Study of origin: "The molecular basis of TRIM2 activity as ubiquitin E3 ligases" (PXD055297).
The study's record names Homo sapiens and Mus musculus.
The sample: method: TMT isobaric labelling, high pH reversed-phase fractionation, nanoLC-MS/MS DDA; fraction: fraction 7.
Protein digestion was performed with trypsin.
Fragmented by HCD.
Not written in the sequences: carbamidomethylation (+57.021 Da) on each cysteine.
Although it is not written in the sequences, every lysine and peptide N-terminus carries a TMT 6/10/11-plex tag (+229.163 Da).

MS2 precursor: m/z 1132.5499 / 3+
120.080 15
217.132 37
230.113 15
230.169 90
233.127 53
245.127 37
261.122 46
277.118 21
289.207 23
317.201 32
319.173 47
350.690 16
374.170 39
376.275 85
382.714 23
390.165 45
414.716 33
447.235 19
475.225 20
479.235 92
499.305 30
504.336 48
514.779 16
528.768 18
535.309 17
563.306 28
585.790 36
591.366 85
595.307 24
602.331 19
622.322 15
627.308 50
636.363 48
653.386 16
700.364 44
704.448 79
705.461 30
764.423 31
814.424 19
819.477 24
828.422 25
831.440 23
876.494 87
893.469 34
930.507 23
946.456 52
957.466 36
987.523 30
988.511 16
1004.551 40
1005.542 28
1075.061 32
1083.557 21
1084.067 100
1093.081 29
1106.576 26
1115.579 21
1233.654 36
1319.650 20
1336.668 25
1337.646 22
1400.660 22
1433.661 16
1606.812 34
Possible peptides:
1. SM[+15.9949]VHQEVNTEPYEPFETQQGDLSQK (almost certain)
Modifications: oxidation on M2; Precursor mass error: -3.4 ppm; Explained intensity: 72%; Backbone bonds with an ion: 17 of 24; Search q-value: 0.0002; Organism: Mus musculus; Precursor neutral mass: 3394.628 Da
Assigned peaks: 376.275 [y1], 504.336 [y2], 591.366 [y3], 704.448 [y4], 819.477 [y5], 876.494 [y6], 1004.551 [y7], 1233.654 [y9], 1606.812 [y12], 317.201 [b1], 563.306 [b3], 700.364 [b4], 350.690 [b4(2+)], 828.422 [b5], 414.716 [b5(2+)], 957.466 [b6], 479.235 [b6(2+)], 528.768 [b7(2+)], 585.790 [b8(2+)], 1400.660 [b10], 987.523 [y7-NH3], 1115.579 [y8-NH3], 499.305 [b3-CH4SO], 636.363 [b4-CH4SO], 764.423 [b5-CH4SO], 893.469 [b6-CH4SO], 1106.576 [b8-CH4SO], 627.308 [b9-H2O(2+)], 1336.668 [b10-CH4SO], 289.207 [a1], 535.309 [a3], 217.132 [int(PF-CO)], 230.113 [int(TQ)], 233.127 [int(PY-CO)], 245.127 [int(PF)], 261.122 [int(PY)], 277.118 [int(FE)], 374.170 [int(EPF)], 390.165 [int(EPY)], 120.080 [immonium F], 230.169 [tag ion]